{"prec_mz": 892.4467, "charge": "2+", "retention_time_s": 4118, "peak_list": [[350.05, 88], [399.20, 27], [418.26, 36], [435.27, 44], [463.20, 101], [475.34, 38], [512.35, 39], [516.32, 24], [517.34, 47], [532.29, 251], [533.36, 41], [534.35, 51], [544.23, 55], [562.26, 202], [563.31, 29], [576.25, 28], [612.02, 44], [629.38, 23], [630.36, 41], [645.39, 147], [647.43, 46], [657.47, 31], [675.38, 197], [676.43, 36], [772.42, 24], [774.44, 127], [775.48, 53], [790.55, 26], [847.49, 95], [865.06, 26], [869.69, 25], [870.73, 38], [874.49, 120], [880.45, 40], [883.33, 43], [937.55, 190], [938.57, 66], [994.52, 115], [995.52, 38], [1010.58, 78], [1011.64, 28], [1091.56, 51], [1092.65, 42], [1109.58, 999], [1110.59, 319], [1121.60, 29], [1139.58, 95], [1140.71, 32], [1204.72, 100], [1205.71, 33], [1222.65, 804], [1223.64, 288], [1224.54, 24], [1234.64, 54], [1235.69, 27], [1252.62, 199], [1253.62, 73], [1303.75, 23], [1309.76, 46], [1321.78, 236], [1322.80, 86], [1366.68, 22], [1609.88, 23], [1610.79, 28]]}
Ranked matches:
1) AYDIVLN(+0.98)GYEIGGGSVR: very strong
Modifications: deamidation on N7
Chemical formula: C79H122N20O27
Monoisotopic mass: 1782.8788 Da
Intensity explained: 90%
Backbone bonds with an ion: 12 of 16
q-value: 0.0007
Protein: Aspartate--tRNA ligase (aspS, Q183H4)
Explained peaks:
1109.58	y11
1222.65	y12
1110.59	y11 isotope
1223.64	y12 isotope
532.29	y6
1321.78	y13
562.26	b5
1252.62	b11
675.38	b6
937.55	y9
645.39	y7
774.44	y8
994.52	y10
463.20	b4
1204.72	y12-H2O
1139.58	b10
847.49	b8
350.05	b3
1322.80	y13 isotope
1010.58	b9
1253.62	b11 isotope
938.57	y9 isotope
544.23	b5-H2O
1234.64	b11-H2O
534.35	a5
1091.56	y11-H2O
1309.76	b12
647.43	a6
612.02	y12++
435.27	a4
1092.65	y11-H2O isotope
533.36	y6 isotope
475.34	y5
995.52	y10 isotope
676.43	b6 isotope
418.26	y4
1205.71	y12-H2O isotope
1140.71	b10 isotope
657.47	b6-H2O
1121.60	b10-H2O
563.31	b5 isotope
1610.79	b16 isotope
1011.64	b9 isotope
790.55	b7
772.42	b7-H2O
1303.75	y13-H2O
1609.88	b16
1366.68	b13

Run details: The sample material stems from Clostridioides difficile 630. Experimental condition: strain: 630Δerm; material: cells; extract: cytosolic protein fraction; medium: brain heart infusion (BHI) complex medium; time: late exponential phase; internal standard: 15N-labelled cells grown on 15N-CDCM. The proteins had been digested by trypsin. Instrument: LTQ Orbitrap Velos (fragmentation by CID). Fragment masses are of low resolution, good to about 0.5 m/z.